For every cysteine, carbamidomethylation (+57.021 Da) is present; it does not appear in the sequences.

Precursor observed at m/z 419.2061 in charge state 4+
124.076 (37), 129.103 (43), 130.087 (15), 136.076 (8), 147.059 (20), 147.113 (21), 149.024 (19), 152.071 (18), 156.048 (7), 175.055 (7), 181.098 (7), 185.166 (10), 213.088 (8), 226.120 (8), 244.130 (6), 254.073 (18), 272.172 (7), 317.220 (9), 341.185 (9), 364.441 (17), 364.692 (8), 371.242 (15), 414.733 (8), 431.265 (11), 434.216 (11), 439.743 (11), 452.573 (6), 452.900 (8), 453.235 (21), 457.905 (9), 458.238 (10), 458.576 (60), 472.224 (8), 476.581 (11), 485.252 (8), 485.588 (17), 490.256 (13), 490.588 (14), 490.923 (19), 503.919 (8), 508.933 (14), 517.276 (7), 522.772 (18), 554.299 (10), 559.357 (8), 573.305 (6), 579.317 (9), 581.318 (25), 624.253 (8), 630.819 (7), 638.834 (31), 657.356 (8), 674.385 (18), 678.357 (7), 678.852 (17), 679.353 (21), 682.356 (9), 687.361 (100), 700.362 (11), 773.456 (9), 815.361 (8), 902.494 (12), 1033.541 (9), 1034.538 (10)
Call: [Carbamyl]-CPPDKMEVDKNGLK, confident, 99%
Modified residues: carbamylation on the N-terminus; Chemical formula: C69H116N20O24S2; Theoretical neutral mass: 1672.7913 Da; Precursor error: +2.4 ppm; Matched intensity: 52%; Bond coverage: 12 of 13; Residues the ladder does not order: G12-L13
What each peak is: 129.10 -> y1-H2O, 130.09 -> y1-NH3, 147.11 -> y1, 213.09 -> int PD, 244.13 -> int DK, 317.22 -> y3, 341.19 -> int PDK, 431.27 -> y4, 458.58 -> y12+++, 472.22 -> int PDKM, 490.92 -> y13+++, 517.28 -> y9++, 559.36 -> y5, 581.32 -> y10++, 624.25 -> b5-NH3, 638.83 -> y11++, 657.36 -> y6-NH3, 674.39 -> y6, 678.36 -> y12-H2O++, 678.85 -> y12-NH3++, 679.35 -> y12-NH3++ 13C, 687.36 -> y12++, 773.46 -> y7, 902.49 -> y8, 1033.54 -> y9, 1034.54 -> y9 13C

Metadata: The sample analysed here came from Homo sapiens. Method used for fragmentation: HCD.